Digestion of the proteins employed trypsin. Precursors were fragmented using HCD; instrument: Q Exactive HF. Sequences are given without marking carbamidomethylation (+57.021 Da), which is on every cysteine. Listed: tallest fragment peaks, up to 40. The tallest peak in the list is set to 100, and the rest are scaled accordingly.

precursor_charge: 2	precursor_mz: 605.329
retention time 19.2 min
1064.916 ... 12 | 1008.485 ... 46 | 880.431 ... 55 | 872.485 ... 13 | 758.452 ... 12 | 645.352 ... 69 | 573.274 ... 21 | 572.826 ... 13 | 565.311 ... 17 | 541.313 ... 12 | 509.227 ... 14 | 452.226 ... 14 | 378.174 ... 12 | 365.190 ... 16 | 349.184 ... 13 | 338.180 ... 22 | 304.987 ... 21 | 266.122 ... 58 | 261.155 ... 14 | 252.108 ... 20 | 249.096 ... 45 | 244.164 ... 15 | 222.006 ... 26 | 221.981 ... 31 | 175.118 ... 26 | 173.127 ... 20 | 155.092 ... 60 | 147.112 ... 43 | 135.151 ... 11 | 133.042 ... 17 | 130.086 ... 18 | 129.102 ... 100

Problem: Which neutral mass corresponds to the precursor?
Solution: First m/z − 1.00728, then × 2: 1208.643 Da.

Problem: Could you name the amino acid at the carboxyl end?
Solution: That is lysine (K).

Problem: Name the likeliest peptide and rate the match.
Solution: TVHNIPVTSNK (99%)

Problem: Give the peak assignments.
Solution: y1 = 147.112; y2 = 261.155; y6 = 645.352; y7 = 758.452; y8 = 872.485; b3 = 338.180; b4 = 452.226; b5 = 565.311; y1-18 = 129.102; y1-17 = 130.086; a2 = 173.127; int. HNI = 365.190

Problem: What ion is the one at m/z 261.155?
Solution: At m/z 261.155: y2, corresponding to the last 2 residues (NK), charge 1+.